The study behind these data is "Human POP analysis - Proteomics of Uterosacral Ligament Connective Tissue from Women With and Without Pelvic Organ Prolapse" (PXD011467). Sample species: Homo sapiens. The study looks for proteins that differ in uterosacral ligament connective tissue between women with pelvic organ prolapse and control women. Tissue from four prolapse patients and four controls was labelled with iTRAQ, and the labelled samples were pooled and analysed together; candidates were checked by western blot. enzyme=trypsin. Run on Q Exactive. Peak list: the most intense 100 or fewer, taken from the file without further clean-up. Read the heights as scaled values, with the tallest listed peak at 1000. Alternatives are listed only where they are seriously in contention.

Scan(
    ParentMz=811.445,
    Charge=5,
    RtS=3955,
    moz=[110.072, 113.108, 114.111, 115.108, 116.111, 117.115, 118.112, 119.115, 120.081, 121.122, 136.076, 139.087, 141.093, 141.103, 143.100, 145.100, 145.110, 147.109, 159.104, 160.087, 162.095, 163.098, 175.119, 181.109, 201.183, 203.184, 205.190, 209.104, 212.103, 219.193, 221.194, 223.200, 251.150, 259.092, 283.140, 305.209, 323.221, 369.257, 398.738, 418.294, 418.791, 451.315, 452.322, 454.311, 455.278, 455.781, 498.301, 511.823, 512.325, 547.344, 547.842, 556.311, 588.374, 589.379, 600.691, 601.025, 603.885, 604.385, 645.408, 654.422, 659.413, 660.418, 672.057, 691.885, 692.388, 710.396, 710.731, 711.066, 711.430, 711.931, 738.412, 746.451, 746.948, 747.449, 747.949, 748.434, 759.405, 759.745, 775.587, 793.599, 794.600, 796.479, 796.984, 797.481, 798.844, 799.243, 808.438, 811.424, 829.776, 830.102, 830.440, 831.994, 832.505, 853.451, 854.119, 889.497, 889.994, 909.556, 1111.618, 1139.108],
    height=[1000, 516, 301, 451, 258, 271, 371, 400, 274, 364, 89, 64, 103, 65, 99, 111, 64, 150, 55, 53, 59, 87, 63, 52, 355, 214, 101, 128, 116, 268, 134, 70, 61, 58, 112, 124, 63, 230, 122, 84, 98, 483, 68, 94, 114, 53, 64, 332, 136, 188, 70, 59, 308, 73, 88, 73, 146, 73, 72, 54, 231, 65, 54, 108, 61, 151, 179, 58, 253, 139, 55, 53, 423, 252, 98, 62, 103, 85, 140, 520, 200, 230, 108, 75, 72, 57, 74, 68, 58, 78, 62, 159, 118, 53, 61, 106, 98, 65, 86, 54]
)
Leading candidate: [+304.2054]-K[+304.2054]VADALTNAVAHVDDM[+15.9949]PNALSALSDLHAHK[+304.2054]
Match probability: 0.99
Formula: C155[13C]21H290N49[15N]3O54S
Monoisotopic mass: 4052.1881 Da
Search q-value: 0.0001
Source protein: Hemoglobin subunit alpha (HBA1, P69905)
Position in protein: 62-91
Species: Homo sapiens
Fragment annotation:
* 110.072 = imm. H
* 113.108 = tag reporter
* 114.111 = tag reporter
* 115.108 = tag reporter
* 116.111 = tag reporter
* 117.115 = tag reporter
* 118.112 = tag reporter
* 119.115 = tag reporter
* 121.122 = tag reporter
* 181.109 = int AH-28
* 209.104 = int AH
* 212.103 = int PN
* 251.150 = int LH
* 283.140 = int PNA
* 305.209 = tag ion
* 369.257 = b1^2+
* 398.738 = y4^2+
* 418.791 = b2^2+
* 451.315 = y1
* 452.322 = y1 isotope
* 454.311 = b3^2+
* 455.278 = y5^2+
* 455.781 = y5^2+ isotope
* 511.823 = b4^2+
* 512.325 = b4^2+ isotope
* 547.344 = b5^2+
* 547.842 = b5^2+ isotope
* 556.311 = y7^2+
* 588.374 = y2
* 589.379 = y2 isotope
* 600.691 = b12^3+
* 601.025 = b12^3+ isotope
* 603.885 = b6^2+
* 604.385 = b6^2+ isotope
* 645.408 = b7-18^2+
* 659.413 = y3
* 660.418 = y3 isotope
* 672.057 = b14^3+
* 691.885 = y10^2+
* 692.388 = y10^2+ isotope
* 710.396 = b15^3+
* 710.731 = b15^3+ isotope
* 711.066 = b15^3+ 2nd isotope
* 711.430 = b8^2+
* 711.931 = b8^2+ isotope
* 746.948 = b9^2+
* 747.449 = b9^2+ isotope
* 747.949 = b9^2+ 2nd isotope
* 748.434 = y11^2+
* 759.405 = b16^3+
* 759.745 = b16^3+ isotope
* 796.479 = y4
* 797.481 = y4 isotope
* 829.776 = b18^3+
* 831.994 = b11^2+
* 853.451 = b19^3+
* 889.497 = y14^2+
* 889.994 = y14^2+ isotope
* 909.556 = y5
* 1111.618 = y7